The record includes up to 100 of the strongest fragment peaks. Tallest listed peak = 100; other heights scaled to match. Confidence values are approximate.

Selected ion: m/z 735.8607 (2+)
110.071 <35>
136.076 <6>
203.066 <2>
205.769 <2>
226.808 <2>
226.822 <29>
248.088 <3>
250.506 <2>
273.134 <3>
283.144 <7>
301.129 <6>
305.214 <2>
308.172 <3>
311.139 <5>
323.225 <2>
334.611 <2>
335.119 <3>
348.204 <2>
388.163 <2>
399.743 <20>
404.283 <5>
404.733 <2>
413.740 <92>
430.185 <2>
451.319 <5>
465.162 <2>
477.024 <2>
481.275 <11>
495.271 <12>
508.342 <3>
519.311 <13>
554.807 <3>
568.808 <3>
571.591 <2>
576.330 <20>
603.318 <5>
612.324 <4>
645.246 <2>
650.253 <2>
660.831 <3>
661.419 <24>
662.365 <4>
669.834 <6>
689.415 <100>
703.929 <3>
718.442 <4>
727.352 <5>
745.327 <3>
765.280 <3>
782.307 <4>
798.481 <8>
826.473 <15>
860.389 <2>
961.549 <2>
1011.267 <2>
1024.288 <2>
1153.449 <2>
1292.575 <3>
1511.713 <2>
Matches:
* (tmtpro)-VDGLHYFSDN | almost certain, 99%
Elemental formula: C60[13C]7H96N14[15N]2O21 | Calculated mass: 1469.7111 Da | Bond coverage: 9 of 9 | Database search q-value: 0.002 | Measured neutral mass: 1469.707 Da | Peptide ends: one end was not made by the enzyme
Ion assignments: [(110.07, "immonium H"), (136.08, "immonium Y"), (203.07, "int(SD)"), (248.09, "y2"), (273.13, "int(HY-28)"), (283.14, "int(YF-28)"), (301.13, "int(HY)"), (305.21, "tag ion"), (308.17, "int(GLH)"), (311.14, "int(YF)"), (335.12, "y3"), (404.28, "b1"), (404.73, "b5-18^2+"), (413.74, "b5^2+"), (465.16, "y4-17"), (495.27, "b6^2+"), (519.31, "b2"), (568.81, "b7^2+"), (576.33, "b3"), (603.32, "b8-18^2+"), (612.32, "b8^2+"), (645.25, "y5"), (660.83, "b9-18^2+"), (661.42, "a4"), (669.83, "b9^2+"), (689.42, "b4"), (727.35, "precursor-17^2+"), (765.28, "y6-17"), (782.31, "y6"), (798.48, "a5"), (826.47, "b5")]

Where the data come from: Proteins were cut into peptides with trypsin. Run on Orbitrap Fusion Lumos.